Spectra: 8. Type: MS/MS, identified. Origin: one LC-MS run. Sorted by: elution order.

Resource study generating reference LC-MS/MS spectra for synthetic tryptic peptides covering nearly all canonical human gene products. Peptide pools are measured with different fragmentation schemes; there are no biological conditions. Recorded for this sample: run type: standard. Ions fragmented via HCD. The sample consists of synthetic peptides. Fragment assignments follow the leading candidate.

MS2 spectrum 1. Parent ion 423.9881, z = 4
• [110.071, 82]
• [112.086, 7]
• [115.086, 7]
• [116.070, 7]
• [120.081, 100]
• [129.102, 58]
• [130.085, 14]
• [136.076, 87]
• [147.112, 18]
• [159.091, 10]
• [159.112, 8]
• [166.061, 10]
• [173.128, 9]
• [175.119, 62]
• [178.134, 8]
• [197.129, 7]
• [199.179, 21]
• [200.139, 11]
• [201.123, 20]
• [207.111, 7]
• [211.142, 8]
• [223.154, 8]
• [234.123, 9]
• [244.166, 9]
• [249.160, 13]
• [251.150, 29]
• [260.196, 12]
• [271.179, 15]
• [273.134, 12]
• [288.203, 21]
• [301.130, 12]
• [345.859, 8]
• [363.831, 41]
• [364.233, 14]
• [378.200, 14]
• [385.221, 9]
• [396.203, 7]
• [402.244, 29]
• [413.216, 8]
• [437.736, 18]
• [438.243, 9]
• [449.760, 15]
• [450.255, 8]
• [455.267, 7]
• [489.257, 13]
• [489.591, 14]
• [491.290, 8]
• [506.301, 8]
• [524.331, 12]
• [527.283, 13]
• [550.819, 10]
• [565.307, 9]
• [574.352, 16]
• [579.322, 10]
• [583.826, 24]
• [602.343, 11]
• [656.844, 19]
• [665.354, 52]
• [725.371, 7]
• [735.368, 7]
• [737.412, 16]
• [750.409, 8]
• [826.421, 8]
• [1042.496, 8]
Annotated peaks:
| m/z | ion |
|---|---|
| 175.119 | y1 +R |
| 288.203 | y2 +L |
| 402.244 | y3 +N |
| 565.307 | y4 +Y |
| 826.421 | y6 +NF |
| 527.283 | y8^2 +AR |
| 583.826 | y9^2 +L |
| 665.354 | y10^2 +Y |
| 489.591 | y11^3 +H |
| 364.233 | b3 +LLH |
| 491.290 | b8^2 |
| 271.179 | y2-NH3 |
| 385.221 | y3-NH3 |
| 656.844 | y10-NH3^2 |
| 725.371 | y11-NH3^2 |
| 199.179 | a2 |
| 223.154 | int LH-CO |
| 251.150 | int LH |
| 273.134 | int HY-CO |
| 301.130 | int HY |
| 489.257 | int ARNF |
| 110.071 | Imm-H |
| 112.086 | Imm-R-NH3 |
| 120.081 | Imm-F |
| 136.076 | Imm-Y |
First choice: LLHYLARNFYNLR
Confidence: 99%
Alternative assignments: none found
Precursor mass error: -1.6 ppm
Matched intensity: 58%
Bonds covered: 10 of 12
Order not shown by the fragments: A6-R7

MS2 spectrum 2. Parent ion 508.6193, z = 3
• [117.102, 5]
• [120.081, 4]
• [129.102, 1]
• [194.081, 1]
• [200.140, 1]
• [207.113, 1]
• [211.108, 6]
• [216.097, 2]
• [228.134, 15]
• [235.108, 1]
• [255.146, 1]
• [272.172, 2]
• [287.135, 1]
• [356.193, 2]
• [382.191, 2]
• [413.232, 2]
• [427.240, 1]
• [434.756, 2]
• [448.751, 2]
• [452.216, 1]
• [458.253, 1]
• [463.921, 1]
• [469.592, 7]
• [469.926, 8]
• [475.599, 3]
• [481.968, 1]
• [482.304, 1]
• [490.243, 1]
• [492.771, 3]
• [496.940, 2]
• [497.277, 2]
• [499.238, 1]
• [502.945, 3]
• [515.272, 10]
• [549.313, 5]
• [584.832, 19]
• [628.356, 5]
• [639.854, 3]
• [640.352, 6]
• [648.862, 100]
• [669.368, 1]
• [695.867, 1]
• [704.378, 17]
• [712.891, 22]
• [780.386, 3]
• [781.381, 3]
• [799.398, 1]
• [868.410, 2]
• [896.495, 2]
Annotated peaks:
| m/z | ion |
|---|---|
| 272.172 | y2 +PR |
| 458.253 | y3 +W |
| 515.272 | y4 +G |
| 628.356 | y5 +L |
| 492.771 | y8^2 +REA |
| 549.313 | y9^2 +L |
| 584.832 | y10^2 +A |
| 648.862 | y11^2 +Q |
| 712.891 | y12^2 +Q |
| 475.599 | y12^3 |
| 228.134 | b2 +VQ |
| 356.193 | b3 +Q |
| 413.232 | b7^2 |
| 896.495 | b8 +A |
| 448.751 | b8^2 |
| 255.146 | y2-NH3 |
| 639.854 | y11-H2O^2 |
| 640.352 | y11-NH3^2 |
| 704.378 | y12-NH3^2 |
| 211.108 | b2-NH3 |
| 200.140 | a2 |
| 502.945 | precursor-NH3^3 |
First choice: VQQALREALGWPR
Confidence: 99%
Alternative assignments: none found
Precursor mass error: -0.5 ppm
Matched intensity: 79%
Bonds covered: 10 of 12
Order not shown by the fragments: R6-E7, P12-R13

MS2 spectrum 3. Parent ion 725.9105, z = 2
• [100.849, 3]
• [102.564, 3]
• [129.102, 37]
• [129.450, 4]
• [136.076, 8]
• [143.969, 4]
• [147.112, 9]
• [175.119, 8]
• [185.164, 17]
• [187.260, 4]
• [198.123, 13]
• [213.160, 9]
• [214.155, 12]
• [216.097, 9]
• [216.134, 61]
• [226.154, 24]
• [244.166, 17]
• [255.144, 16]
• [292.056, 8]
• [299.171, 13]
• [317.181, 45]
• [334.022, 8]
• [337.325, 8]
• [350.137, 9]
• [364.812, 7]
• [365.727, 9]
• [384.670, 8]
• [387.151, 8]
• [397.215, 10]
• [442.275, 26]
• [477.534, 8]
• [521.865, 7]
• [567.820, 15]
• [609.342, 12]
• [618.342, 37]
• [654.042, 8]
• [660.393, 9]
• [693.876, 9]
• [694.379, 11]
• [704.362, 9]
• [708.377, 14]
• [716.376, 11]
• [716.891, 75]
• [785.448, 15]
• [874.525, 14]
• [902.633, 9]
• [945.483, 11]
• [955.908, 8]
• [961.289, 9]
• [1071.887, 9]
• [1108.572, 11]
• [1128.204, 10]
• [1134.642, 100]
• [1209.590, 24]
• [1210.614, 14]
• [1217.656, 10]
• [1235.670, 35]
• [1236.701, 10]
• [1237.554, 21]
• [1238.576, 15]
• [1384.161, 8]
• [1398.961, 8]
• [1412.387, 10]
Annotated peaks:
| m/z | ion |
|---|---|
| 147.112 | y1 +K |
| 660.393 | y6 |
| 874.525 | y8 +TI |
| 1134.642 | y10 +PY |
| 567.820 | y10^2 |
| 1235.670 | y11 +T |
| 618.342 | y11^2 |
| 216.134 | b2 +SK |
| 317.181 | b3 +T |
| 129.102 | y1-H2O |
| 1217.656 | y11-H2O |
| 609.342 | y11-H2O^2 |
| 198.123 | b2-H2O |
| 299.171 | b3-H2O |
| 397.215 | b4-NH3 |
| 136.076 | Imm-Y |
First choice: SKTPYTIAETLVK
Confidence: 90%
Alternative assignments: none found
Precursor mass error: -1.0 ppm
Matched intensity: 43%
Bonds covered: 5 of 12
Order not shown by the fragments: S1-K2, P4-Y5, T6-I7, A8-V12

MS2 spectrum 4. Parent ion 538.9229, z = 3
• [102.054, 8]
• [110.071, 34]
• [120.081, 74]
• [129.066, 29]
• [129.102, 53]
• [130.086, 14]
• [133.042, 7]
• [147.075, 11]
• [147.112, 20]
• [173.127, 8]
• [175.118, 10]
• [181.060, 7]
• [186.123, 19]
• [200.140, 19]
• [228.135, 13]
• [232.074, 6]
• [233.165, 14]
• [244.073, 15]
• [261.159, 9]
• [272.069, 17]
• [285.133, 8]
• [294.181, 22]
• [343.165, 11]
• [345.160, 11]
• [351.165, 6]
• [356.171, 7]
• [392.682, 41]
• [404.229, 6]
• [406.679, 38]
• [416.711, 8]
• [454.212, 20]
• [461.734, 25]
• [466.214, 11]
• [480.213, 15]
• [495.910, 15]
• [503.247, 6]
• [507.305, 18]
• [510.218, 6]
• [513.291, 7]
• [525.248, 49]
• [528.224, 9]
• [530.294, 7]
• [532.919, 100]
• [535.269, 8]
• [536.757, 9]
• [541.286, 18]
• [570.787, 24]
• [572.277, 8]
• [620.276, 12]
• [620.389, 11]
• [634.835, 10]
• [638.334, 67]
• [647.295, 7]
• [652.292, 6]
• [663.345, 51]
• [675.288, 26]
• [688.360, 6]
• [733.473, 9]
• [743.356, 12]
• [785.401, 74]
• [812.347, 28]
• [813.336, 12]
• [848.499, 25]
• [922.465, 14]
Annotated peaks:
| m/z | ion |
|---|---|
| 147.112 | y1 +K |
| 294.181 | y2 +F |
| 454.212 | y3 +C[Carbamidomethyl] |
| 525.248 | y4 +A |
| 638.334 | y5 +L |
| 785.401 | y6 +F |
| 922.465 | y7 +H |
| 461.734 | y7^2 |
| 535.269 | y8^2 +F |
| 570.787 | y9^2 +A |
| 634.835 | y10^2 +K |
| 663.345 | y11^2 +G |
| 743.356 | y12^2 +C[Carbamidomethyl] |
| 495.910 | y12^3 |
| 129.102 | y1-H2O |
| 130.086 | y1-NH3 |
| 272.069 | b2-H2O |
| 528.224 | b5-H2O |
| 675.288 | b6-H2O |
| 812.347 | b7-H2O |
| 813.336 | b7-NH3 |
| 406.679 | b7-H2O^2 |
| 480.213 | b8-H2O^2 |
| 536.757 | b9-H2O^2 |
| 572.277 | b10-H2O^2 |
| 652.292 | b11-H2O^2 |
| 102.054 | a1 |
| 532.919 | precursor-H2O^3 |
| 186.123 | int GK |
| 200.140 | int KA |
| 232.074 | int AC[Carbamidomethyl] |
| 233.165 | int FL-CO |
| 261.159 | int FL |
| 285.133 | int FH |
| 345.160 | int LAC[Carbamidomethyl] |
| 356.171 | int AFH |
| 404.229 | int GKAF |
| 110.071 | Imm-H |
| 120.081 | Imm-F |
| 133.042 | Imm-C(cam) |
First choice: EC[Carbamidomethyl]GKAFHFLAC[Carbamidomethyl]FK
Confidence: 99%
Alternative assignments: none found
Precursor mass error: -0.9 ppm
Matched intensity: 76%
Bonds covered: 12 of 12
Order not shown by the fragments: none

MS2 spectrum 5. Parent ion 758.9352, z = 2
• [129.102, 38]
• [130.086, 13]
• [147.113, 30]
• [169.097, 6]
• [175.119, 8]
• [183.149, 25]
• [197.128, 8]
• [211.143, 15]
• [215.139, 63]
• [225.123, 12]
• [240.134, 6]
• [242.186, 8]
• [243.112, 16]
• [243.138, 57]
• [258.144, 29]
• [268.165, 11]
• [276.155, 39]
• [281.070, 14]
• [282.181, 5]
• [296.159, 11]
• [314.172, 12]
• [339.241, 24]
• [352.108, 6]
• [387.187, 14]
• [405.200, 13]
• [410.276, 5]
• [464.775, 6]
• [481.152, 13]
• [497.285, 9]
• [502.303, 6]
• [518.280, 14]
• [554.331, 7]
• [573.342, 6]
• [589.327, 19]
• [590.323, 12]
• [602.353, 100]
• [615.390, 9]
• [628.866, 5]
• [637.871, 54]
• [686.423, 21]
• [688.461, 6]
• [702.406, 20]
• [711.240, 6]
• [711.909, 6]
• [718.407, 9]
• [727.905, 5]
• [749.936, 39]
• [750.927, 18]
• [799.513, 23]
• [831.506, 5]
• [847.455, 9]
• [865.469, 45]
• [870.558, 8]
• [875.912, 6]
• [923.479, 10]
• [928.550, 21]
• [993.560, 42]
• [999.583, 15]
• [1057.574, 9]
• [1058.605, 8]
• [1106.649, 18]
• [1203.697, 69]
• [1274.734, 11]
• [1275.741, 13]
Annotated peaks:
| m/z | ion |
|---|---|
| 147.113 | y1 +K |
| 276.155 | y2 +E |
| 405.200 | y3 +E |
| 518.280 | y4 +L |
| 589.327 | y5 +A |
| 702.406 | y6 +L |
| 865.469 | y7 +Y |
| 993.560 | y8 +K |
| 497.285 | y8^2 |
| 1106.649 | y9 +L |
| 1203.697 | y10 +P |
| 602.353 | y10^2 |
| 1274.734 | y11 +A |
| 637.871 | y11^2 |
| 243.138 | b2 +EL |
| 314.172 | b3 +A |
| 928.550 | b8 |
| 464.775 | b8^2 |
| 999.583 | b9 +A |
| 129.102 | y1-H2O |
| 130.086 | y1-NH3 |
| 258.144 | y2-H2O |
| 387.187 | y3-H2O |
| 847.455 | y7-H2O |
| 628.866 | y11-H2O^2 |
| 225.123 | b2-H2O |
| 296.159 | b3-H2O |
| 215.139 | a2 |
| 749.936 | precursor-H2O^2 |
| 169.097 | int AP |
| 183.149 | int PL-CO |
| 211.143 | int PL |
| 242.186 | int LK |
| 282.181 | int LAP |
| 339.241 | int PLK |
| 410.276 | int APLK |
| 502.303 | int PLKY |
| 615.390 | int PLKYL |
| 686.423 | int PLKYLA |
| 1275.741 | y11+i |
First choice: ELAPLKYLALEEK
Confidence: 99%
Alternative assignments: none found
Precursor mass error: +0.7 ppm
Matched intensity: 81%
Bonds covered: 11 of 12
Order not shown by the fragments: E1-L2

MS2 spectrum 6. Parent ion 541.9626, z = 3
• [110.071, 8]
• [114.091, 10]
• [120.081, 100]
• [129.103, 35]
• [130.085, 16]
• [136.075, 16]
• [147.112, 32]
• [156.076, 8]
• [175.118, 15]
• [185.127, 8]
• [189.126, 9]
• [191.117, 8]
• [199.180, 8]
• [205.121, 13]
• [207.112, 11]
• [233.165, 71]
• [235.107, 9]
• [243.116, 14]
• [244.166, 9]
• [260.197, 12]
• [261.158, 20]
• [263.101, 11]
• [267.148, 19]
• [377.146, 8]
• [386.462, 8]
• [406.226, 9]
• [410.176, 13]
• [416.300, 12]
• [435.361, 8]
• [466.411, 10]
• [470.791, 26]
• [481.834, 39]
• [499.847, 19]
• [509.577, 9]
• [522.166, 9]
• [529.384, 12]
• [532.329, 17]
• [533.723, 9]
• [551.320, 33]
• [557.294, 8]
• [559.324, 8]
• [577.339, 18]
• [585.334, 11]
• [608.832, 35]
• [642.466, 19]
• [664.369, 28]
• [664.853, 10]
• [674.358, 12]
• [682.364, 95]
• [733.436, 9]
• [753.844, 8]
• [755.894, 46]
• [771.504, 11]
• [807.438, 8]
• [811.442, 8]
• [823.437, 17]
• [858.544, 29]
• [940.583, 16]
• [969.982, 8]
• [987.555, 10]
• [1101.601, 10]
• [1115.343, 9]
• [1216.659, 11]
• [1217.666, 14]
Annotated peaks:
| m/z | ion |
|---|---|
| 147.112 | y1 +K |
| 260.197 | y2 +L |
| 416.300 | y3 +R |
| 529.384 | y4 +L |
| 642.466 | y5 +L |
| 771.504 | y6 +E |
| 858.544 | y7 +S |
| 551.320 | y9^2 +NE |
| 1216.659 | y10 +D |
| 608.832 | y10^2 |
| 682.364 | y11^2 +F |
| 755.894 | y12^2 +F |
| 261.158 | b2 +IF |
| 129.103 | y1-H2O |
| 130.085 | y1-NH3 |
| 233.165 | a2 |
| 235.107 | int FD-CO |
| 263.101 | int FD |
| 377.146 | int FDN |
| 120.081 | Imm-F |
| 1217.666 | y10+i |
First choice: IFFDNESELLRLK
Confidence: 99%
Alternative assignments: none found
Precursor mass error: -0.5 ppm
Matched intensity: 54%
Bonds covered: 11 of 12
Order not shown by the fragments: N5-E6

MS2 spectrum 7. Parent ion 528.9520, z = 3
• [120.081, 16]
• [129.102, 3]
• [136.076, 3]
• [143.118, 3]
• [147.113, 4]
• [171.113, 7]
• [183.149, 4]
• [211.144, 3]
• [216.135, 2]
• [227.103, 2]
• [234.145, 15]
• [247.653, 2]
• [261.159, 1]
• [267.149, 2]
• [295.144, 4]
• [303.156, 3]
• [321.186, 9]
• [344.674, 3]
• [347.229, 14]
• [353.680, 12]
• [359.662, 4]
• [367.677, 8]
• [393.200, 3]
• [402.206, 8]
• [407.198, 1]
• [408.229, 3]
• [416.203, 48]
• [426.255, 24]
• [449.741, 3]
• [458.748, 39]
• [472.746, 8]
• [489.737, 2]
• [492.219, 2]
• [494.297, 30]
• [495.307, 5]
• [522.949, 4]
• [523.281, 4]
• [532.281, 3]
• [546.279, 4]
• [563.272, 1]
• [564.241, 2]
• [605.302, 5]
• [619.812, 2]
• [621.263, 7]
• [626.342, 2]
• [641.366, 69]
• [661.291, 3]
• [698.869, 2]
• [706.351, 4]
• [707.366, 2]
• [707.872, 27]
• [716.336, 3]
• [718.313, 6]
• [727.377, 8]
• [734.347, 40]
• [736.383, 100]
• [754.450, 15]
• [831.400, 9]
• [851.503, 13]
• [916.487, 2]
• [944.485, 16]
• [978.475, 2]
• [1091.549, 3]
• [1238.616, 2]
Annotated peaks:
| m/z | ion |
|---|---|
| 147.113 | y1 +K |
| 234.145 | y2 +S |
| 347.229 | y3 +L |
| 494.297 | y4 +F |
| 247.653 | y4^2 |
| 641.366 | y5 +F |
| 321.186 | y5^2 |
| 754.450 | y6 +L |
| 851.503 | y7 +P |
| 426.255 | y7^2 |
| 626.342 | y10^2 +RDE |
| 707.872 | y11^2 +Y |
| 736.383 | y12^2 +G |
| 171.113 | b2 +LG |
| 605.302 | b5 +YRD |
| 303.156 | b5^2 |
| 734.347 | b6 +E |
| 367.677 | b6^2 |
| 831.400 | b7 +P |
| 416.203 | b7^2 |
| 944.485 | b8 +L |
| 472.746 | b8^2 |
| 1091.549 | b9 +F |
| 546.279 | b9^2 |
| 1238.616 | b10 +F |
| 619.812 | b10^2 |
| 129.102 | y1-H2O |
| 216.135 | y2-H2O |
| 698.869 | y11-H2O^2 |
| 727.377 | y12-H2O^2 |
| 716.336 | b6-H2O |
| 407.198 | b7-H2O^2 |
| 143.118 | a2 |
| 706.351 | a6 |
| 916.487 | a8 |
| 522.949 | precursor-H2O^3 |
| 523.281 | precursor-NH3^3 |
| 183.149 | int PL-CO |
| 211.144 | int PL |
| 227.103 | int EP |
| 261.159 | int LF |
| 267.149 | int FF-CO |
| 295.144 | int FF |
| 408.229 | int LFF |
| 492.219 | int GYRD |
| 564.241 | int YRDE |
| 120.081 | Imm-F |
| 136.076 | Imm-Y |
First choice: LGYRDEPLFFLSK
Confidence: 99%
Alternative assignments: none found
Precursor mass error: -0.4 ppm
Matched intensity: 85%
Bonds covered: 11 of 12
Order not shown by the fragments: R4-D5

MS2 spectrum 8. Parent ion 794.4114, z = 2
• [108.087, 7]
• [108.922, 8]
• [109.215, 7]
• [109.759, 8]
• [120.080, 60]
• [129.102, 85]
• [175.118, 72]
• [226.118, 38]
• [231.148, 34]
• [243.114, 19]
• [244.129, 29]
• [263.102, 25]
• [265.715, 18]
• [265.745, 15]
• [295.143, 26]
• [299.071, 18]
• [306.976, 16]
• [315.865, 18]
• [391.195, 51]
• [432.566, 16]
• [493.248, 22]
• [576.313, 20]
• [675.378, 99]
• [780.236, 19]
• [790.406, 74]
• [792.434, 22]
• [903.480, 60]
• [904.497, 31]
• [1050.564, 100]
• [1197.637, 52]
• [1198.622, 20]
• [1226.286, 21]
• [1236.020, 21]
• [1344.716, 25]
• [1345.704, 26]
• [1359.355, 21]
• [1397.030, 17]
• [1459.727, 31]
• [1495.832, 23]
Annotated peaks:
| m/z | ion |
|---|---|
| 175.118 | y1 +R |
| 576.313 | y5 |
| 675.378 | y6 +V |
| 790.406 | y7 +D |
| 903.480 | y8 +I |
| 1050.564 | y9 +F |
| 1197.637 | y10 +F |
| 1344.716 | y11 +F |
| 1459.727 | y12 +D |
| 244.129 | b2 +KD |
| 391.195 | b3 +F |
| 226.118 | b2-H2O |
| 263.102 | int DF |
| 295.143 | int FF |
| 120.080 | Imm-F |
First choice: KDFFFIDVSSNLR
Confidence: 99%
Alternative assignments: none found
Precursor mass error: -0.7 ppm
Matched intensity: 60%
Bonds covered: 9 of 12
Order not shown by the fragments: S9-L12